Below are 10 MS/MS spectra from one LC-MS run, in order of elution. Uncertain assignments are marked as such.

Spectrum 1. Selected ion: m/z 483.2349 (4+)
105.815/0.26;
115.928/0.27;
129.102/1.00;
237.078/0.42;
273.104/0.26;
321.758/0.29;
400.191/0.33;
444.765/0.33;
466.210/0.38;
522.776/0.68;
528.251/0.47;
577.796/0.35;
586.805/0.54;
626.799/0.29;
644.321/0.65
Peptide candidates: {"DRQQNDQNRPSEKGEK via the M+1 peak": "90%"}
Backbone bonds with an ion: 6 of 15
Observed mass: 1928.910 Da (M+1 peak)
What each peak is: 522.776 (y_9++); 586.805 (y_10++); 644.321 (y_11++); 400.191 (b_3+); 528.251 (b_4+); 626.799 (b_10++); 129.102 (y_1-H2O+); 577.796 (y_10-H2O++)

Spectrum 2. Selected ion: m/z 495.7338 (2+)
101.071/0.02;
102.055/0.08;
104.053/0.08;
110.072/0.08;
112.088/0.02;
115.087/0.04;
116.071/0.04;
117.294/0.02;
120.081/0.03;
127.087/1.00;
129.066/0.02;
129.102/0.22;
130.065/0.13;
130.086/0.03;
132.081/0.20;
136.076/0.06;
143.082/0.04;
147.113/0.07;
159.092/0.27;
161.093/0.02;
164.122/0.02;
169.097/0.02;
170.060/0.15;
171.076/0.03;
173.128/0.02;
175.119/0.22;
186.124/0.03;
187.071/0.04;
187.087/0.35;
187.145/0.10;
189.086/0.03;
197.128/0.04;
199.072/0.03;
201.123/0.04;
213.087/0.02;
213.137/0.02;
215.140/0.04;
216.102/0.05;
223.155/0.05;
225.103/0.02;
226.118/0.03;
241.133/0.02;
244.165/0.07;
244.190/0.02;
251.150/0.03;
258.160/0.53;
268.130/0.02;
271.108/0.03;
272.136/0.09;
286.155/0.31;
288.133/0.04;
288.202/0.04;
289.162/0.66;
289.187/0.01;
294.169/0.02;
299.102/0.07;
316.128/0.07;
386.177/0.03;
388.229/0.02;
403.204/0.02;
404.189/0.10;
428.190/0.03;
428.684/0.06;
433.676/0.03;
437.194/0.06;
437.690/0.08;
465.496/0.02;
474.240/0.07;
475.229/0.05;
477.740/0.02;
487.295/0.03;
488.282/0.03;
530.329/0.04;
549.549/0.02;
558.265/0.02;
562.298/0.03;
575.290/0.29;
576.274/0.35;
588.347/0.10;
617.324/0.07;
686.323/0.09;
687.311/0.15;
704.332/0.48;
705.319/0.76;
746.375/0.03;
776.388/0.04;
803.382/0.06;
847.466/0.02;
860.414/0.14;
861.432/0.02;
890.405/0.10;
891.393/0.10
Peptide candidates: {"VWETAN[Deamidated]NR": "98%"}
Backbone bonds with an ion: 7 of 7
Observed mass: 989.453 Da
What each peak is: 175.119 (y_1+); 289.162 (y_2+); 404.189 (y_3+); 475.229 (y_4+); 576.274 (y_5+); 705.319 (y_6+); 891.393 (y_7+); 286.155 (b_2+); 272.136 (y_2-NH3+); 386.177 (y_3-H2O+); 558.265 (y_5-H2O+); 687.311 (y_6-H2O+); 437.194 (y_7-H2O++); 437.690 (y_7-NH3++); 258.160 (a_2+); 102.055 (Imm-E); 112.088 (Imm-R-NH3); 159.092 (Imm-W)

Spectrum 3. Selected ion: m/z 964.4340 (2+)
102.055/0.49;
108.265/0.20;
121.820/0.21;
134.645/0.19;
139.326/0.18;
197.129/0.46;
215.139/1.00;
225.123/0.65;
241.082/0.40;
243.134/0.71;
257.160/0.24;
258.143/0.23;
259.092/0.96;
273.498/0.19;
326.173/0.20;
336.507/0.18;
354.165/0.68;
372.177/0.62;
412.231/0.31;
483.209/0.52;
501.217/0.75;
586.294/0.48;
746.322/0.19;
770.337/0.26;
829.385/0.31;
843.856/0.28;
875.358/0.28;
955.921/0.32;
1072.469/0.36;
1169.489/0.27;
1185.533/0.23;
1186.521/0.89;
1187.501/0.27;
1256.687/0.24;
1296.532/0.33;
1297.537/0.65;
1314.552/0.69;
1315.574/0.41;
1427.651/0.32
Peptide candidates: {"ELEELQNNQEN[Deamidated]SSHQK": "55%", "ELEELQNN[Deamidated]QENSSHQK": "30%", "ELEELQNNQ[Deamidated]ENSSHQK": "10%"}
These differ only in where the modification sits.
Observed mass: 1926.853 Da
What each peak is under the best match: 412.231 (y_3+); 586.294 (y_5+); 1072.469 (y_9+); 1186.521 (y_10+); 1314.552 (y_11+); 1427.651 (y_12+); 243.134 (b_2+); 372.177 (b_3+); 501.217 (b_4+); 257.160 (y_2-H2O+); 258.143 (y_2-NH3+); 1169.489 (y_10-NH3+); 1297.537 (y_11-NH3+); 770.337 (y_13-NH3++); 225.123 (b_2-H2O+); 354.165 (b_3-H2O+); 483.209 (b_4-H2O+); 102.055 (a_1+); 215.139 (a_2+); 955.921 (p-NH3++); 241.082 (internal-EE-H2O); 259.092 (internal-EE)

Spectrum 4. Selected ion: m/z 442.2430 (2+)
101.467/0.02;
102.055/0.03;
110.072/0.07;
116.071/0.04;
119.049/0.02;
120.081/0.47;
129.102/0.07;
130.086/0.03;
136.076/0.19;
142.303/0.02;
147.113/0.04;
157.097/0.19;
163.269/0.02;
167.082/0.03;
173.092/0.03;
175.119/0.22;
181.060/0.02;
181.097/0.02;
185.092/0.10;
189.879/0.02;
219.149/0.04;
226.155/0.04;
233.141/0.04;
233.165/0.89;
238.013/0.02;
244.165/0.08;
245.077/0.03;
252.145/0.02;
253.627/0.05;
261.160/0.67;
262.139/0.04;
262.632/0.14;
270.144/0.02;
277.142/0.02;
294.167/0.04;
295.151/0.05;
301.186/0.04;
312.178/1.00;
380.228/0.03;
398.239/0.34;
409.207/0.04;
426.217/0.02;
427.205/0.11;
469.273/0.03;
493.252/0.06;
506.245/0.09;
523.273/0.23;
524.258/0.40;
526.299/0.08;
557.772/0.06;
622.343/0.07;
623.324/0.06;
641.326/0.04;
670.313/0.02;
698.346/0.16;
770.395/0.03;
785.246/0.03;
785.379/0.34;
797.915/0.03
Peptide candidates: {"LFVPN[Deamidated]HR": "99%"}
Backbone bonds with an ion: 6 of 6
Observed mass: 882.471 Da
What each peak is: 175.119 (y_1+); 312.178 (y_2+); 427.205 (y_3+); 524.258 (y_4+); 262.632 (y_4++); 623.324 (y_5+); 770.395 (y_6+); 261.160 (b_2+); 294.167 (y_2-H2O+); 295.151 (y_2-NH3+); 506.245 (y_4-H2O+); 233.165 (a_2+); 110.072 (Imm-H); 120.081 (Imm-F)

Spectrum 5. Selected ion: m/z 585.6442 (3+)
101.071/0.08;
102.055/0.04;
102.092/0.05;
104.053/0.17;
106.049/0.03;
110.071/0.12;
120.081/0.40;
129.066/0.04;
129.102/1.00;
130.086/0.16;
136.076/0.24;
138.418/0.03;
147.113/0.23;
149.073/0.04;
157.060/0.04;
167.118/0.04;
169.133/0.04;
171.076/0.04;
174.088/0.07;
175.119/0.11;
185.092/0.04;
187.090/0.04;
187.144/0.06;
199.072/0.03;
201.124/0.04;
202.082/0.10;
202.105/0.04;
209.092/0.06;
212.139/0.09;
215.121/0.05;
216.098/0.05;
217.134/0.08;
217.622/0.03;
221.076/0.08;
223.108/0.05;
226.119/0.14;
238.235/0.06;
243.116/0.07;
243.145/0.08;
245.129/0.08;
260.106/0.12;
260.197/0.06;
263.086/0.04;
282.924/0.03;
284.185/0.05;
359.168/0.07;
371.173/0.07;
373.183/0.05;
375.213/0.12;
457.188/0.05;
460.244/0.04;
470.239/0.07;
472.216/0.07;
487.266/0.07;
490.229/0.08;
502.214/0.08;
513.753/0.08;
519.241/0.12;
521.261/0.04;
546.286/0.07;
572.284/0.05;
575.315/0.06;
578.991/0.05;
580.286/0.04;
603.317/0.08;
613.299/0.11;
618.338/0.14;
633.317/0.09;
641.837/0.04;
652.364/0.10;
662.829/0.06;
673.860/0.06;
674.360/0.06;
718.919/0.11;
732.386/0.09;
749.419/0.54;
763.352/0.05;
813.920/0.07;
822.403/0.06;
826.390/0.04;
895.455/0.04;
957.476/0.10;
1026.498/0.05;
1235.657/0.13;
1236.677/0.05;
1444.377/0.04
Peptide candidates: {"KMMQPFNKPSGTFIK via the M+1 peak": "90%"}
Backbone bonds with an ion: 6 of 14
Observed mass: 1753.911 Da (M+1 peak)
What each peak is: 147.113 (y_1+); 260.197 (y_2+); 652.364 (y_6+); 749.419 (y_7+); 375.213 (y_7++); 1235.657 (y_11+); 618.338 (y_11++); 519.241 (b_4+); 763.352 (b_6+); 129.102 (y_1-H2O+); 130.086 (y_1-NH3+); 732.386 (y_7-NH3+); 673.860 (y_12-NH3++); 243.116 (b_2-NH3+); 187.090 (b_3-H2O++); 502.214 (b_4-NH3+); 373.183 (b_6-H2O++); 359.168 (internal-PFN); 487.266 (internal-PFNK); 490.229 (internal-PSGTF); 603.317 (internal-PSGTFI); 101.071 (Imm-Q); 104.053 (Imm-M); 120.081 (Imm-F); 674.360 (y_12-NH3++ M+1)

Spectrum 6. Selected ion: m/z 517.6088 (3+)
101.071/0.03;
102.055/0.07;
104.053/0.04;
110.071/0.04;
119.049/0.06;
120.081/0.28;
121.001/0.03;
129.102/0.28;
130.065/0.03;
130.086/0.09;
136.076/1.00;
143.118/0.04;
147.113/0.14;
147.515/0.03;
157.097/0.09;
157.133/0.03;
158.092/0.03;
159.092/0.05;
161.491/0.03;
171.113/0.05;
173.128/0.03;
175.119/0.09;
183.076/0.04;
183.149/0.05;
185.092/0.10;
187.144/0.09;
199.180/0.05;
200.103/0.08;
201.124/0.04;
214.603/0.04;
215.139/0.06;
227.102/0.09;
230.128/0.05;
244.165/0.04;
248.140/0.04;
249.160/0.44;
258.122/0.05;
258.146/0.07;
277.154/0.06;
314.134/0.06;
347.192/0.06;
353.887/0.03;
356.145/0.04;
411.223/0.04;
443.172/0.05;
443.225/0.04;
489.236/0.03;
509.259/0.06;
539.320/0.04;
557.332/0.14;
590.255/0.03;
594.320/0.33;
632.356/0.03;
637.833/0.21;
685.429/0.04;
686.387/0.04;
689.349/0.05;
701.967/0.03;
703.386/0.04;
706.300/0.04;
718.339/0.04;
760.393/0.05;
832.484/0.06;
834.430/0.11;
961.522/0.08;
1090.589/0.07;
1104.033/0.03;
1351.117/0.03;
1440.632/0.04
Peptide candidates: {"YISPEEFKPIAEK": "99%"}
Backbone bonds with an ion: 9 of 12
Observed mass: 1549.805 Da
What each peak is: 147.113 (y_1+); 347.192 (y_3+); 557.332 (y_5+); 685.429 (y_6+); 832.484 (y_7+); 961.522 (y_8+); 1090.589 (y_9+); 594.320 (y_10++); 637.833 (y_11++); 277.154 (b_2+); 129.102 (y_1-H2O+); 130.086 (y_1-NH3+); 258.146 (y_2-H2O+); 539.320 (y_5-H2O+); 443.225 (b_4-H2O+); 489.236 (b_8-NH3++); 249.160 (a_2+); 157.097 (internal-SP-CO); 173.128 (internal-IS-CO); 185.092 (internal-SP); 201.124 (internal-IS); 227.102 (internal-PE); 314.134 (internal-SPE); 356.145 (internal-PEE); 411.223 (internal-PIAE); 102.055 (Imm-E); 120.081 (Imm-F); 136.076 (Imm-Y)

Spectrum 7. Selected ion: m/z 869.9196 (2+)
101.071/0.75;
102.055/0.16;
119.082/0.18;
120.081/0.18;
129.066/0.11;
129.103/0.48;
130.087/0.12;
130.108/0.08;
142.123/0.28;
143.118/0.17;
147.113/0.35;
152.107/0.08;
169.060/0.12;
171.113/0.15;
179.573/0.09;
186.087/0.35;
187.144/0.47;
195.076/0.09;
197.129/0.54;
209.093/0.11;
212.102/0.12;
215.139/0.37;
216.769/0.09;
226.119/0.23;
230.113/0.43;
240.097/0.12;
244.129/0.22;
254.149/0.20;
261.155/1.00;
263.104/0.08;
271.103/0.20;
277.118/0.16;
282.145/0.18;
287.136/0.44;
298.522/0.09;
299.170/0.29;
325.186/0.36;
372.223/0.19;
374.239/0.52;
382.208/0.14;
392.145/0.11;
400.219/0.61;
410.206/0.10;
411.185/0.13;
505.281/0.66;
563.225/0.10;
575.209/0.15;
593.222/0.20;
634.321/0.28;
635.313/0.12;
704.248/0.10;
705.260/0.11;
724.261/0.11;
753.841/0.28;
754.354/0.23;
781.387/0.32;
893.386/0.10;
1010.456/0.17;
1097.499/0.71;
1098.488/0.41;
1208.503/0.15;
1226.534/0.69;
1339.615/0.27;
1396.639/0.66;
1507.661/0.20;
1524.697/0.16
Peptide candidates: {"LTQGLESNDFEMLNK": "99%"}
Backbone bonds with an ion: 12 of 14
Observed mass: 1737.825 Da
What each peak is: 147.113 (y_1+); 261.155 (y_2+); 374.239 (y_3+); 505.281 (y_4+); 634.321 (y_5+); 781.387 (y_6+); 1010.456 (y_8+); 1097.499 (y_9+); 1226.534 (y_10+); 1339.615 (y_11+); 1396.639 (y_12+); 1524.697 (y_13+); 215.139 (b_2+); 400.219 (b_4+); 129.103 (y_1-H2O+); 130.087 (y_1-NH3+); 244.129 (y_2-NH3+); 1507.661 (y_13-NH3+); 753.841 (y_13-H2O++); 197.129 (b_2-H2O+); 325.186 (b_3-H2O+); 382.208 (b_4-H2O+); 187.144 (a_2+); 372.223 (a_4+); 143.118 (internal-GL-CO); 171.113 (internal-GL); 186.087 (internal-QG); 212.102 (internal-TQ-H2O); 230.113 (internal-TQ); 263.104 (internal-DF); 277.118 (internal-FE); 287.136 (internal-TQG); 299.170 (internal-QGL); 392.145 (internal-DFE); 101.071 (Imm-Q); 102.055 (Imm-E); 120.081 (Imm-F)

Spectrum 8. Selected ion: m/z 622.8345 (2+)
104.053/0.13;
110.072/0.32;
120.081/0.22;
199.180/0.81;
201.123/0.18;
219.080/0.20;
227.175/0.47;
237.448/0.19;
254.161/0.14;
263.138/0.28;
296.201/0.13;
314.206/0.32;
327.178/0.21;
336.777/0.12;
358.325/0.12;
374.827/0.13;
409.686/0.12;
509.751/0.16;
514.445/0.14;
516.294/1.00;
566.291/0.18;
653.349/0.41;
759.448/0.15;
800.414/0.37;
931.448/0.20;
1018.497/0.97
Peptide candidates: {"LLSMFHPRPF": "99%"}
Backbone bonds with an ion: 7 of 9
Observed mass: 1243.654 Da
What each peak is: 263.138 (y_2+); 516.294 (y_4+); 653.349 (y_5+); 327.178 (y_5++); 800.414 (y_6+); 931.448 (y_7+); 1018.497 (y_8+); 509.751 (y_8++); 566.291 (y_9++); 227.175 (b_2+); 314.206 (b_3+); 296.201 (b_3-H2O+); 199.180 (a_2+); 201.123 (internal-LS); 219.080 (internal-SM); 254.161 (internal-PR); 104.053 (Imm-M); 110.072 (Imm-H); 120.081 (Imm-F)

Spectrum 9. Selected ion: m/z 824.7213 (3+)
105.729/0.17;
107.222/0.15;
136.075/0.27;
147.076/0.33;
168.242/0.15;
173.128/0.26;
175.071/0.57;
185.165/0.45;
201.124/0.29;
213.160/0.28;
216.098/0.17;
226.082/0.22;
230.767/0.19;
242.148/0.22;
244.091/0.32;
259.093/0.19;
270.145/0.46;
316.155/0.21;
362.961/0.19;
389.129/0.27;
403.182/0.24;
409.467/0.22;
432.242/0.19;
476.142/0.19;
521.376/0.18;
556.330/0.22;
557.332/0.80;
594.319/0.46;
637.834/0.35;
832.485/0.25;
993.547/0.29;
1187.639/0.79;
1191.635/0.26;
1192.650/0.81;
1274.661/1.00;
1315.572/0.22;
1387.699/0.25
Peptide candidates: {"SSLDTDGDMYISPEEFKPIAEK": "90%"}
Backbone bonds with an ion: 6 of 21
Observed mass: 2471.142 Da
What each peak is: 557.332 (y_5+); 832.485 (y_7+); 1187.639 (y_10+); 594.319 (y_10++); 1274.661 (y_11+); 637.834 (y_11++); 175.071 (b_2+); 403.182 (b_4+); 270.145 (b_3-H2O+); 147.076 (a_2+); 173.128 (internal-SL-CO); 201.124 (internal-SL); 259.093 (internal-EE); 389.129 (internal-DTDG); 136.075 (Imm-Y)

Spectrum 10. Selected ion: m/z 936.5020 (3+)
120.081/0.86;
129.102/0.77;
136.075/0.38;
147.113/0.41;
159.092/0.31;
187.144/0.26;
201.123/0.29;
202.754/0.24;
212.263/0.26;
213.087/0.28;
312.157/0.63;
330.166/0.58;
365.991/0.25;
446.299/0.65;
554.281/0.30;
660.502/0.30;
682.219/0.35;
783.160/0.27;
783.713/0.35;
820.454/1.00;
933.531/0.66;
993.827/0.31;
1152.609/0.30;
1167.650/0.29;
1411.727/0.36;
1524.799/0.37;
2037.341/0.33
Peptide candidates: {"ETVLESSPILTLLN[Deamidated]ESFISTWSLVK": "90%"}
Backbone bonds with an ion: 8 of 24
Observed mass: 2806.484 Da
What each peak is: 147.113 (y_1+); 446.299 (y_4+); 820.454 (y_7+); 933.531 (y_8+); 1167.650 (y_10+); 1411.727 (y_12+); 1524.799 (y_13+); 330.166 (b_3+); 129.102 (y_1-H2O+); 213.087 (b_2-H2O+); 312.157 (b_3-H2O+); 554.281 (b_5-H2O+); 1152.609 (b_11-H2O+); 201.123 (internal-TV); 120.081 (Imm-F); 159.092 (Imm-W)

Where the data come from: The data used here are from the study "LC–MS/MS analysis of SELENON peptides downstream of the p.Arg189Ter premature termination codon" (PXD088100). This one is from Homo sapiens. Experimental condition: strain: HEK293; material: cultured cells; genotype: expressing wild-type SELENON (FLAG-tagged); treatment: sodium selenite; dose: 1 µM; extract: whole-cell lysate, gel-separated. Digested with trypsin. The measurements used Q Exactive as the mass spectrometer and HCD for fragmentation.